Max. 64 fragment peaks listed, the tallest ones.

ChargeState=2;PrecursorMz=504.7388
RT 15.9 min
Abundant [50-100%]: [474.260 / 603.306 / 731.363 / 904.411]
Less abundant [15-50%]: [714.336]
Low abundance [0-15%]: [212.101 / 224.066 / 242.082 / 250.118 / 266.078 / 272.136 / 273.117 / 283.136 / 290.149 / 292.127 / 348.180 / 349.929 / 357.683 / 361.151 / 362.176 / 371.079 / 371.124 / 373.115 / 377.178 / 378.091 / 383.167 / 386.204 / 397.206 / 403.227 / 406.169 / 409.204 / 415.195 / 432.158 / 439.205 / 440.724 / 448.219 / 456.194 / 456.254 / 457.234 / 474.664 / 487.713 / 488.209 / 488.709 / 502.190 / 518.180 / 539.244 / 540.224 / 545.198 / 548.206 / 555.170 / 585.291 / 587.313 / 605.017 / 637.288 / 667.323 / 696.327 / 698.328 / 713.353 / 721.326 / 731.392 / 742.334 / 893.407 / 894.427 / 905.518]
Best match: NYQEALDR
Reliability: 99%
Monoisotopic mass: 1007.4672 Da
Precursor error: -4.1 ppm
Intensity explained: 66%
Backbone bonds with an ion: 5 of 7
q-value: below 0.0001
Source protein: Transducin-like enhancer protein 6 (TLE6, A0AAA9ST08)
Residues: 12-19
Measured neutral mass: 1007.463 Da
Order not shown by the fragments: L6-R8
Annotated peaks: a2 = 250.12; y2-H2O = 272.14; y2-NH3 = 273.12; internal-YQ = 292.13; y3-NH3 = 386.20; y3 = 403.23; b3 = 406.17; y7-NH3²⁺ = 439.21; y4-H2O = 456.25; y4-NH3 = 457.23; y4 = 474.26; b4-NH3 = 518.18; y5-H2O = 585.29; y5 = 603.31; y6-H2O = 713.35; y6-NH3 = 714.34; y6 = 731.36; y7 = 894.43

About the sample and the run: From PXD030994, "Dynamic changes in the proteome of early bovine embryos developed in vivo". Source organism: Bos taurus. The sample: strain: Holstein (donor dams); material: pooled embryos; setting: developed in vivo; time: blastocyst. Enzyme: trypsin. The measurements were made on timsTOF Pro.